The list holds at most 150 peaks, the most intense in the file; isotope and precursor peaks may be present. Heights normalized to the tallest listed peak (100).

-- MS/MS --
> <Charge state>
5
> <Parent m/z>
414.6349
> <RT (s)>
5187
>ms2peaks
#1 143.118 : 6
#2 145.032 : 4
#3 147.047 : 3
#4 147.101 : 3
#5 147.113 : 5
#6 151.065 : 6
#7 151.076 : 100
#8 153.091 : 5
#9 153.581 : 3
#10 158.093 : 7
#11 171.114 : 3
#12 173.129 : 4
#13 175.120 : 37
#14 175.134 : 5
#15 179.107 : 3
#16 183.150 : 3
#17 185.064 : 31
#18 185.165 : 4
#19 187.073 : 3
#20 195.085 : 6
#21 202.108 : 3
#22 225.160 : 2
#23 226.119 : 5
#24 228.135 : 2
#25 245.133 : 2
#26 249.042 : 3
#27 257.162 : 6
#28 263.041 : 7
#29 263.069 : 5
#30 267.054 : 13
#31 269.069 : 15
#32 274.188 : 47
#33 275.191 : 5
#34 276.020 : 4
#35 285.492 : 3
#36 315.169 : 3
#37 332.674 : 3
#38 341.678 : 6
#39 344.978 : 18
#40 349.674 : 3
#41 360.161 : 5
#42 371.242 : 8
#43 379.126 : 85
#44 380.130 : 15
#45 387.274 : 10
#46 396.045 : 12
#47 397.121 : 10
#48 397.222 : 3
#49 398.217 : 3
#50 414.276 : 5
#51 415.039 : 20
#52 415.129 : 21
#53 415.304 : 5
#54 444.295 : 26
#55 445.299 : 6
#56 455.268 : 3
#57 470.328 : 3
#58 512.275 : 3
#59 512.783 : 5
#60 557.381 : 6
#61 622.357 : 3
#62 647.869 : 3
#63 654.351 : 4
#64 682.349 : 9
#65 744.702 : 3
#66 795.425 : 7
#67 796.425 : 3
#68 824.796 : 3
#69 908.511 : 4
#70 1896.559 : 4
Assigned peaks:
175.120 y1 +R
274.188 y2 +V
387.274 y3 +L
444.295 y4 +G
557.381 y5 +L
682.349 b6
341.678 b6^2
398.217 b7^2 +I
908.511 b8 +L
512.275 b9^2 +D
158.093 y1-17
257.162 y2-17
332.674 b6-18^2
654.351 a6
275.191 y2 iso1
445.299 y4 iso1
Putative peptide: GMHRVTILDM[Oxidation]DKVLGLVR, probability 99%
Formula: C89H157N27O25S2 | Precursor error: +4.6 ppm | Intensity explained: 26% | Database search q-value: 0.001 | Order not shown by the fragments: G1-T6, M10-V13

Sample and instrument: The study's record names Candidatus Kuenenia stuttgartensis and Candidatus Brocadia sapporoensis. Experimental condition: material: enrichment culture biomass. Digested with trypsin. Run on Q Exactive, fragmented with HCD.